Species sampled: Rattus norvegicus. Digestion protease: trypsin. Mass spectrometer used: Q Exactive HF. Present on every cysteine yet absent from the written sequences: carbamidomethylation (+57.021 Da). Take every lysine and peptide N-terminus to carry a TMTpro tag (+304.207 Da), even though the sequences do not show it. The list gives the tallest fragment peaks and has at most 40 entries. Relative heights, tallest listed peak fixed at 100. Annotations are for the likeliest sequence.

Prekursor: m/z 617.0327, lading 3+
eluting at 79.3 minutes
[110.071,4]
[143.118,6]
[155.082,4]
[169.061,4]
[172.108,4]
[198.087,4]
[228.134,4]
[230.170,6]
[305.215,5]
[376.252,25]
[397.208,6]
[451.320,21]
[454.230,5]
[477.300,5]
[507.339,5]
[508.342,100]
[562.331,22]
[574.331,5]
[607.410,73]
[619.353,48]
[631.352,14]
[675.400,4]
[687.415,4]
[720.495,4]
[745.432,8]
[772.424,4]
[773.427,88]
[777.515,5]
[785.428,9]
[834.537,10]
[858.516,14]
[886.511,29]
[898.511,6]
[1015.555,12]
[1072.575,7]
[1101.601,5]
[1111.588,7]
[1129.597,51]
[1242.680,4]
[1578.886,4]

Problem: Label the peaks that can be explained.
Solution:
- 451.320: y1
- 508.342: y2
- 607.410: y3
- 720.495: y4
- 777.515: y5
- 834.537: y6
- 376.252: b1
- 562.331: b2
- 619.353: b3
- 773.427: b5
- 886.511: b6
- 1015.555: b7
- 1072.575: b8
- 1129.597: b9
- 1242.680: b10
- 1111.588: b9-H2O
- 745.432: a5
- 858.516: a6
- 1101.601: a9
- 155.082: internal-GP
- 228.134: internal-GGI
- 397.208: internal-PGLE
- 454.230: internal-PGLEG
- 305.215: cleaved tag

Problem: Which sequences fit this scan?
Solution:
1. AWGPGLEGGIVGK (confidence 0.99)

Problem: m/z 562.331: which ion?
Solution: Ion b2 is the peak at m/z 562.331: the first 2 residues (AW), charge 1+.

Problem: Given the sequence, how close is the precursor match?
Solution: m/z (calc) = 617.0324; error = +0.4 ppm.

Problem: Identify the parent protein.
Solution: Filamin A (Flna, A0A8I5ZV49), residues 581 to 593.

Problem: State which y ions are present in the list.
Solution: y1, y2, y3, y4, y5 and y6.